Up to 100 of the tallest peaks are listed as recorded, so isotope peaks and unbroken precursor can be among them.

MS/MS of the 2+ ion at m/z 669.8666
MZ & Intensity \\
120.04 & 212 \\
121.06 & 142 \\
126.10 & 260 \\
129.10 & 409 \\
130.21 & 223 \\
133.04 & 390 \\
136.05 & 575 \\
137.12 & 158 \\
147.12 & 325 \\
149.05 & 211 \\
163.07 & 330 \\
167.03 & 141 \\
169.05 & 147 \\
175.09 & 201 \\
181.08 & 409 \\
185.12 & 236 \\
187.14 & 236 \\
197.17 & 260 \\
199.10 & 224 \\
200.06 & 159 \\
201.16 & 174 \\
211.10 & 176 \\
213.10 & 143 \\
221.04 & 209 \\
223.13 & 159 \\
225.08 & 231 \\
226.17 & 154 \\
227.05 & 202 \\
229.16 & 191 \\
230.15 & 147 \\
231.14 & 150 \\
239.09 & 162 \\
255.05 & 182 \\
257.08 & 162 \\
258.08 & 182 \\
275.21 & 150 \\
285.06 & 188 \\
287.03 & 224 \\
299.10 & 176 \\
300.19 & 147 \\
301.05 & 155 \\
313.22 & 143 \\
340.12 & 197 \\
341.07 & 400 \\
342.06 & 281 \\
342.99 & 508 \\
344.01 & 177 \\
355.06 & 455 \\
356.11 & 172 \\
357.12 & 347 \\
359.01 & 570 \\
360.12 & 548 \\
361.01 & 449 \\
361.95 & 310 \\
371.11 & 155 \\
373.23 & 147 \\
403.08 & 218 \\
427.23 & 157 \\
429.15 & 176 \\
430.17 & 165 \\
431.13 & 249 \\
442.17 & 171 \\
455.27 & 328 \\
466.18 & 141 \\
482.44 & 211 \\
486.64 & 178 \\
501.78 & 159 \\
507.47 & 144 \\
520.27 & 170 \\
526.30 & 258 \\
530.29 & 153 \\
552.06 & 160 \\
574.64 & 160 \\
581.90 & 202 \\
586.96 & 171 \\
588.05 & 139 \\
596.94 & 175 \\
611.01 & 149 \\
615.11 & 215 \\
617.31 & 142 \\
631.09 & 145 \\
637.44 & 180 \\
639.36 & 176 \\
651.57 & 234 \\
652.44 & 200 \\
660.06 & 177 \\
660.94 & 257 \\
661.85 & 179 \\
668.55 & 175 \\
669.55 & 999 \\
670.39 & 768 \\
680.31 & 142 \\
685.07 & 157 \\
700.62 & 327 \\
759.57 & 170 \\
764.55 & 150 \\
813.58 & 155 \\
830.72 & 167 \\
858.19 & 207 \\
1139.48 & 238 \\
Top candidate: [Gln->pyro-Glu]-QLDDALAQLIQK
Confidence: 0.90
Modifications: cyclisation to pyroglutamate on the N-terminus | Chemical formula: C59H99N15O20 | Monoisotopic mass: 1337.7191 Da | Residues the ladder does not order: Q1-L2, A7-I10
Fragment assignments: 147.12: y1, 197.17: a2, 225.08: b2, 275.21: y2, 340.12: b3, 427.23: a4, 455.27: b4, 526.30: b5, 639.36: b6, 660.94: precursor-H2O(2+), 700.62: y6, 813.58: y7

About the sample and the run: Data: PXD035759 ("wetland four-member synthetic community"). Digestion enzyme: trypsin. Spectra were recorded on LTQ Orbitrap Elite using HCD fragmentation. Low-resolution MS/MS; allow 0.5 m/z on fragment masses.